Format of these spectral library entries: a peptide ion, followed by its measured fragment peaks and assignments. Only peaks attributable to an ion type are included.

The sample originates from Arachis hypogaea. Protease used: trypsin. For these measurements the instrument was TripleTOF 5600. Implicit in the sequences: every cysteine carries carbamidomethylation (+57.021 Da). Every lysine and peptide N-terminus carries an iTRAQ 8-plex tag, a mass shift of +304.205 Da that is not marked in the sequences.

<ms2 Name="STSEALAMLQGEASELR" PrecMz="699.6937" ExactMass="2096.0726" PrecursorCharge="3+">
<MZ>175.119 288.203 305.212 475.287 504.270 562.304 575.304 691.347 704.370 709.361 761.374 780.408 872.393 889.449 893.480 964.523 1002.516</MZ>
<i>385 496 235 146 156 162 203 200 166 999 347 166 249 478 546 544 369</i>
<assignment>"y1" "y2" "cleaved tag" "b2-H2O" "y4" "b3-H2O" "y5" "b4-H2O" "y6" "b4" "y7" "b5" "y8-NH3" "y8" "b6" "b7" "y9"</assignment>
</ms2>
Assignment confidence: almost certain, 99%

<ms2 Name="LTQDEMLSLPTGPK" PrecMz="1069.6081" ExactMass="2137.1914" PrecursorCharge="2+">
<MZ>418.296 451.314 548.368 605.390 762.424 891.463 916.578 1003.621 1022.530 1060.617 1061.078 1135.584 1204.625 1205.610 1317.705 2138.184</MZ>
<i>101 48 85 52 59 114 74 37 66 47 34 70 41 51 37 999</i>
<assignment>"b1" "y1" "y2" "y3" "b4" "b5" "y6" "y7" "b6" "p-H2O^2" "p-NH3^2" "b7" "b8-H2O" "b8-NH3" "b9-H2O" "p"</assignment>
</ms2>
Assignment confidence: almost certain, 99%

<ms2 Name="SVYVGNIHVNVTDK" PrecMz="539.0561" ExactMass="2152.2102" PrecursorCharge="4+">
<MZ>110.071 136.077 305.211 392.240 451.318 463.317 473.293 491.317 566.343 654.365 667.389 700.886 880.504 979.570 1116.641 1387.750 1499.837</MZ>
<i>375 999 158 487 544 167 112 386 294 397 215 121 142 121 122 133 177</i>
<assignment>"H immonium" "Y immonium" "cleaved tag" "b1" "y1" "a2" "b2-H2O" "b2" "y2" "b3" "y3" "y10^2" "y5" "y6" "y7" "b10" "y11"</assignment>
</ms2>
Assignment confidence: almost certain, 99%

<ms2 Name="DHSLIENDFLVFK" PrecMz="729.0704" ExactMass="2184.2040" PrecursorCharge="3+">
<MZ>110.072 379.206 420.242 451.320 557.304 598.390 626.316 644.338 697.442 739.407 757.421 999.544 1113.577 1210.584</MZ>
<i>394 268 663 999 267 408 579 618 283 394 434 253 446 309</i>
<assignment>"H immonium" "b4^2" "b1" "y1" "b2" "y2" "b3-H2O" "b3" "y3" "b4-H2O" "b4" "b6" "b7" "b8-H2O"</assignment>
</ms2>
Assignment confidence: almost certain, 99%